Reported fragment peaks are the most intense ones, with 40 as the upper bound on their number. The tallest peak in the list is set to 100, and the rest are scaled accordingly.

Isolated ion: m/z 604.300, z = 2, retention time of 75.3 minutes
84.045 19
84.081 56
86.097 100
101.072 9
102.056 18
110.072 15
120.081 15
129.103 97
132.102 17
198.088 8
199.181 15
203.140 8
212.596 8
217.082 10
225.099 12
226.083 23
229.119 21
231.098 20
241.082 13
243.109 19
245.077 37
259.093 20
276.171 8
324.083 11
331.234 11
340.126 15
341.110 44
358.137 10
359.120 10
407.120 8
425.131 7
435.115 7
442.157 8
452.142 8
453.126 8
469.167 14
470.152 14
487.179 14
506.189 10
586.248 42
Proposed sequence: EEIDENFKAL (0.90)
Mods: none; Calculated monoisotopic mass: 1206.5768 Da; Taxon: Homo sapiens; Precursor neutral mass: 1206.585 Da; Order not fixed by the main ion series: I3-F7
Matched peaks:
- y1, 132.102
- y2, 203.140
- y3, 331.234
- b2, 259.093
- b2-H2O, 241.082
- a1, 102.056
- a2, 231.098
- DEN-H2O internal, 341.110
- DEN internal, 359.120
- DENF internal, 506.189
- immonium E-H2O, 84.045
- immonium K-NH3, 84.081
- immonium L/I, 86.097
- immonium F, 120.081

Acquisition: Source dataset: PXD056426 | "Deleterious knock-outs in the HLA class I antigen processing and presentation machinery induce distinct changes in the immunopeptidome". The sample was taken from Homo sapiens. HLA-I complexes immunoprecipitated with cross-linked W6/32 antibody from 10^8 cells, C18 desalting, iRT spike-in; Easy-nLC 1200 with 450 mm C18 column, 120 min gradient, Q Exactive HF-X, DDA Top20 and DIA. Experimental condition: strain: HAP1; material: cultured cells; extract: HLA class I immunopeptides (W6/32 immunoprecipitation). The spectra come from peptides that were not subjected to protease digestion. Frag. method: HCD.